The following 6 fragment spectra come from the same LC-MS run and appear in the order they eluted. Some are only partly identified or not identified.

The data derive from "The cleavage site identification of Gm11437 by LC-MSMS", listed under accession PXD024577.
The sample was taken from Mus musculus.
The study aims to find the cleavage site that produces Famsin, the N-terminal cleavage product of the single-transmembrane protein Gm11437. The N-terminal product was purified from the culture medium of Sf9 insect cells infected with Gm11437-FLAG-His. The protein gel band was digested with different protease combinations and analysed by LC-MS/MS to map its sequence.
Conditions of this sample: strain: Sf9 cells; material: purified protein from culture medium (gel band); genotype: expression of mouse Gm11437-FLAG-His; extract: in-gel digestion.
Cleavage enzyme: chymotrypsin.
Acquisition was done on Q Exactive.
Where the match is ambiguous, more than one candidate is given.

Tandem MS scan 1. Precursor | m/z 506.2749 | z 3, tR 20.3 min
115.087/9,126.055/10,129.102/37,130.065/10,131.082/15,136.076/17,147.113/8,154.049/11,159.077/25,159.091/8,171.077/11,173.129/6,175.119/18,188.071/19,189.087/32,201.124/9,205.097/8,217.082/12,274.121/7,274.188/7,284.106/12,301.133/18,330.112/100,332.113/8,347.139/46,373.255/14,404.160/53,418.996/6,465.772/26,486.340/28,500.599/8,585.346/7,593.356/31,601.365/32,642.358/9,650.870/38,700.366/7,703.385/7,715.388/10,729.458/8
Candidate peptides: {"SEDVRSNKDLVVR": "99%"}
Bonds covered: 10 of 12
Peptide ends: one end was not made by the enzyme
Interpreted peaks:
- y11++, 650.870
- y5, 601.365
- a2, 189.087
- y10++, 593.356
- y4, 486.340
- y8++, 465.772
- y1, 175.119
- y3, 373.255
- b2, 217.082
- y12++, 715.388
- y11-NH3++, 642.358
- parent-NH3+++, 500.599
- b3, 332.113
- y6, 729.458
- y2, 274.188

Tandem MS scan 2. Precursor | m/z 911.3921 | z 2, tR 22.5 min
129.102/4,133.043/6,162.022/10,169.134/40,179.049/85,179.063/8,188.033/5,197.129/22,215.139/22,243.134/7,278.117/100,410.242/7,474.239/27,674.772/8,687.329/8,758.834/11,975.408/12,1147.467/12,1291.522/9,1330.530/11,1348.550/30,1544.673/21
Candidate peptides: {"LEGGKDSC[Carbamidomethyl]QGDSGGPVVC[Carbamidomethyl]": "90%"}
Bonds covered: 8 of 17
Peptide ends: one end was not made by the enzyme
Interpreted peaks:
- y2, 278.117
- y1, 179.049
- int(PV-CO), 169.134
- b14, 1348.550
- y4, 474.239
- a2, 215.139
- int(PV), 197.129
- b16, 1544.673
- b9, 975.408
- b11, 1147.467
- b14-H2O, 1330.530
- b13, 1291.522
- b7, 687.329
- b14++, 674.772
- b2, 243.134
- immonium C(cam), 133.043

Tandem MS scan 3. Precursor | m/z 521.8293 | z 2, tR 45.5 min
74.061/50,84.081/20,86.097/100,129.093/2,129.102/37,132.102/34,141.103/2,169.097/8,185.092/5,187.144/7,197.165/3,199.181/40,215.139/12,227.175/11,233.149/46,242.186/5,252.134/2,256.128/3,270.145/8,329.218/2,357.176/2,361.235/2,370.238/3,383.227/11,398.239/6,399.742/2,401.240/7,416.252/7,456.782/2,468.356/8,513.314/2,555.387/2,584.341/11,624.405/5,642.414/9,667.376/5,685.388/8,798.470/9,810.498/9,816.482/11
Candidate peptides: {"LIKLSSPATL": "99%"}
Bonds covered: 7 of 9
Peptide ends: one end was not made by the enzyme
Interpreted peaks:
- immonium L/I, 86.097
- immonium T, 74.061
- y2, 233.149
- a2, 199.181
- y1, 132.102
- immonium K-NH3, 84.081
- y2-H2O, 215.139
- y8, 816.482
- y4-H2O, 383.227
- b2, 227.175
- b6, 642.414
- y8-H2O, 798.470
- b4, 468.356
- int(PA), 169.097
- int(PAT), 270.145
- y4, 401.240
- int(KLSS), 416.252
- b6-H2O, 624.405
- int(SP), 185.092
- int(IK), 242.186
- b7++, 370.238
- int(SPA), 256.128
- int(PAT-H2O), 252.134
- int(PA-CO), 141.103
- b5, 555.387
- int(KLS), 329.218
- y8-H2O++, 399.742
- int(SPAT), 357.176
- b7-H2O++, 361.235
- parent-NH3++, 513.314

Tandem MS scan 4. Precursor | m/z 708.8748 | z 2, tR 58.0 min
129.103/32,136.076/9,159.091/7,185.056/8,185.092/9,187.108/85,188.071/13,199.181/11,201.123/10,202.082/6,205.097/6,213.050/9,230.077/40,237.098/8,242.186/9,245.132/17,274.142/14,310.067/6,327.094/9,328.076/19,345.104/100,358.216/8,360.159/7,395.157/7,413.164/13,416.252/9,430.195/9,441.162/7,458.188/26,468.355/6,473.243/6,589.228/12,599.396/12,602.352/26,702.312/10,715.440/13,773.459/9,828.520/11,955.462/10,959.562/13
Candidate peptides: {"DNDIMLIKLSSPA": "99%"}
Bonds covered: 8 of 12
Peptide ends: one end was not made by the enzyme
Interpreted peaks:
- b3, 345.104
- y2, 187.108
- b2, 230.077
- b4, 458.188
- y6, 602.352
- b3-NH3, 328.076
- int(IM), 245.132
- y3, 274.142
- y7, 715.440
- y9, 959.562
- b5, 589.228
- y8, 828.520
- int(LS), 201.123
- b6, 702.312
- b3-H2O, 327.094
- a4, 430.195
- b2-NH3, 213.050
- int(IK), 242.186
- int(SP), 185.092
- int(KLSS), 416.252
- int(IML), 358.216
- b4-NH3, 441.162
- int(DIM), 360.159
- int(DIML), 473.243
- a2, 202.082
- int(LIKL), 468.355

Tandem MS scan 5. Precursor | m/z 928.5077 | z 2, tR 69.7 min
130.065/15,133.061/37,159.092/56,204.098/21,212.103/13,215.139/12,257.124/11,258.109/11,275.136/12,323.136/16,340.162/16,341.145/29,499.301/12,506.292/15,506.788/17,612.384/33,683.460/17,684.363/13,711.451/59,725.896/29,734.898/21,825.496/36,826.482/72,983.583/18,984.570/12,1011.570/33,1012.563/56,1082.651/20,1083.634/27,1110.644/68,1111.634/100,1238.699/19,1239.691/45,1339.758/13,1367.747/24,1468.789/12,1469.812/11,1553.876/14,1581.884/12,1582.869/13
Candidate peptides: {"ARVTALVN[Deamidated]WVQQTLAAN": "45%", "ARVTALVNWVQ[Deamidated]QTLAAN": "35%", "ARVTALVNWVQQ[Deamidated]TLAAN": "10%"}
Interpreted peaks under the best match:
- b10, 1111.634
- b8, 826.482
- b7, 711.451
- immonium W, 159.092
- b9, 1012.563
- b11, 1239.691
- y1, 133.061
- b6, 612.384
- b13-H2O++, 725.896
- a10, 1083.634
- b12, 1367.747
- y2, 204.098
- b13++, 734.898
- a7, 683.460
- b9++, 506.788
- a14, 1553.876
- a12, 1339.758
- b13, 1468.789
- a9, 984.570
- y3, 275.136
- b5, 499.301
- int(TL), 215.139
- b14, 1581.884
- y3-NH3, 258.109
- y3-H2O, 257.124

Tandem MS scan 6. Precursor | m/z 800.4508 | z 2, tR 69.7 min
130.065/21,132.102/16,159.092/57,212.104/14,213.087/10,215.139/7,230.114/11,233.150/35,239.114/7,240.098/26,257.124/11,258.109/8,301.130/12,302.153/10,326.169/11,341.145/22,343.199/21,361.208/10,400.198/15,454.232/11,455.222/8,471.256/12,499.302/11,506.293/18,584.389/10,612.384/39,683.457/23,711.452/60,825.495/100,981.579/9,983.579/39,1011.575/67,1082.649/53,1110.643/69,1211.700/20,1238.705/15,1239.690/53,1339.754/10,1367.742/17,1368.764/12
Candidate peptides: {"ARVTALVNWVQQTL with an M+1 precursor": "55%", "ARVTALVNWVQ[Deamidated]QTL": "35%"}
Interpreted peaks under the best match:
- b8, 825.495
- b10, 1110.643
- b9, 1011.575
- b7, 711.452
- immonium W, 159.092
- a10, 1082.649
- b6, 612.384
- a9, 983.579
- y2, 233.150
- a7, 683.457
- y3-H2O, 343.199
- b9++, 506.293
- y1, 132.102
- int(VNW), 400.198
- b11, 1238.705
- int(QT-H2O), 212.104
- int(NW), 301.130
- y4-H2O, 471.256
- int(QQ), 257.124
- b5, 499.302
- int(QT), 230.114
- a6, 584.389
- y3, 361.208
- y2-H2O, 215.139